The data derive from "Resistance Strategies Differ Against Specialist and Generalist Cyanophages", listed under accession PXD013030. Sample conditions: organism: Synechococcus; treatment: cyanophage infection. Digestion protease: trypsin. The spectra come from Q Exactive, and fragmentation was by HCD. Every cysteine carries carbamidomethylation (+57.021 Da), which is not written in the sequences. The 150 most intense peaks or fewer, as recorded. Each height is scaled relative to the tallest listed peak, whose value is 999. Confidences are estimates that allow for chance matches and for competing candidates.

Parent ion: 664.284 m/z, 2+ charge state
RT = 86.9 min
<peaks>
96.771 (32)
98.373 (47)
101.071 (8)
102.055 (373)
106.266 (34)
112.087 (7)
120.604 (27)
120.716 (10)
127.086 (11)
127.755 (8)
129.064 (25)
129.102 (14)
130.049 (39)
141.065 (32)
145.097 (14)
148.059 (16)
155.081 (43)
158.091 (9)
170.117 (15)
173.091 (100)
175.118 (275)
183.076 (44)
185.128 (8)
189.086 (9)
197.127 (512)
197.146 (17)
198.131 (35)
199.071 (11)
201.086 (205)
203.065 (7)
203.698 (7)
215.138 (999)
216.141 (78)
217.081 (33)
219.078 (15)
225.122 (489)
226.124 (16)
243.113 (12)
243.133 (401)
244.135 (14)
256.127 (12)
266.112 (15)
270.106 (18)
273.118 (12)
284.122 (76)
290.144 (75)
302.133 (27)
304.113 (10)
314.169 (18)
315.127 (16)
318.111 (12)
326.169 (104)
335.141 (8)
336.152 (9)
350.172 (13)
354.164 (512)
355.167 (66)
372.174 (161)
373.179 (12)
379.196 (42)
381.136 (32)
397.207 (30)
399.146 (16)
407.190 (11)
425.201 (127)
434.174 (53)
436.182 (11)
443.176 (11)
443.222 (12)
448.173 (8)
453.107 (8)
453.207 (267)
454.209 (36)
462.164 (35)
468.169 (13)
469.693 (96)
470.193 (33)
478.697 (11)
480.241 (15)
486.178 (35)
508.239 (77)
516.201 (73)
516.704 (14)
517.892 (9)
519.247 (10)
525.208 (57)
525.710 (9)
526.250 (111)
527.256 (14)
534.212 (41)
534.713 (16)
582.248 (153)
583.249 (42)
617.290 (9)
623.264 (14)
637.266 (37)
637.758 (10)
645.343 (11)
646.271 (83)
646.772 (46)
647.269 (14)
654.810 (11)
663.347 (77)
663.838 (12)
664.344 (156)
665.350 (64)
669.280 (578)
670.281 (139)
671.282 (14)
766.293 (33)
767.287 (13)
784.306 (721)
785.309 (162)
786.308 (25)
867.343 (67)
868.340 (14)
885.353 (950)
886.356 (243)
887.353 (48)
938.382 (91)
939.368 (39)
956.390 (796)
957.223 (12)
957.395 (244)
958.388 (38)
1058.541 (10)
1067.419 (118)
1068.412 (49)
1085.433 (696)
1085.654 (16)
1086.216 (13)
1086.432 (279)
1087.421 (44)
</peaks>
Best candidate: unknown
Neutral mass: 1326.553 Da